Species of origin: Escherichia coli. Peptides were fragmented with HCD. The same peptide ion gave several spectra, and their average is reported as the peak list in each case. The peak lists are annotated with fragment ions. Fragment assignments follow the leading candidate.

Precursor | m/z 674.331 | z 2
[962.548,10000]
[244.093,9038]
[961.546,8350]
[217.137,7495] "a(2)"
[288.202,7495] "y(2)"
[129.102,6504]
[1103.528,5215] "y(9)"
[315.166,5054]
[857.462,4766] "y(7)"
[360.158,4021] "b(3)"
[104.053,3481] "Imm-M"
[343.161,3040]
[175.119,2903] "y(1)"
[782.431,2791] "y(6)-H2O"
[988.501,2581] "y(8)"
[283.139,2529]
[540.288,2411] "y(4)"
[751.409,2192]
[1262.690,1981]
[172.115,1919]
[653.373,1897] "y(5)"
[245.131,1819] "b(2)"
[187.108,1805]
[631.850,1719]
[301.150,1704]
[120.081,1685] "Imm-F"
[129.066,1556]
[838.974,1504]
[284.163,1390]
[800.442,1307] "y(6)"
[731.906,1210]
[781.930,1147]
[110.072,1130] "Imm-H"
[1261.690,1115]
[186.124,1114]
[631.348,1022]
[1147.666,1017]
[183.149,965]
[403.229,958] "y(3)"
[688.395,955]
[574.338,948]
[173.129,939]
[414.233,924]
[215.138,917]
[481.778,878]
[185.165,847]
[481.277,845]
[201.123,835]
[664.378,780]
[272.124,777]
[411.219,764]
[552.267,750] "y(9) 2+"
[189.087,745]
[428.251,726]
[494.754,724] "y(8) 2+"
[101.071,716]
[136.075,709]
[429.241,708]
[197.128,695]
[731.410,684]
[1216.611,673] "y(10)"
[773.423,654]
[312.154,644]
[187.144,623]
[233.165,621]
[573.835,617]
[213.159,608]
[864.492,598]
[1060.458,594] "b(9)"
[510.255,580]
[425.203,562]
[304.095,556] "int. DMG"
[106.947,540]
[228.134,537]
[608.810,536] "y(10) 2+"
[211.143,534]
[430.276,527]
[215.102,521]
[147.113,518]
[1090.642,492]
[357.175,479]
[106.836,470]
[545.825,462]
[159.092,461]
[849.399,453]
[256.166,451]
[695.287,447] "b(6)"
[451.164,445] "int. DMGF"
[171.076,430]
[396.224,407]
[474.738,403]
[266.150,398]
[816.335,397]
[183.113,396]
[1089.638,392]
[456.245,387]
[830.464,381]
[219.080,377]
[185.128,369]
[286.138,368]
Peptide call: MLDMGFIHDIR
How sure: 0.99
Formula: C59H94N16O16S2
Bonds covered: 10 of 10
Protein match: ATP-dependent RNA helicase RhlE (rhlE, P25888)
Residues: 161-171
Organism: Escherichia coli
Stretches of unproven order: none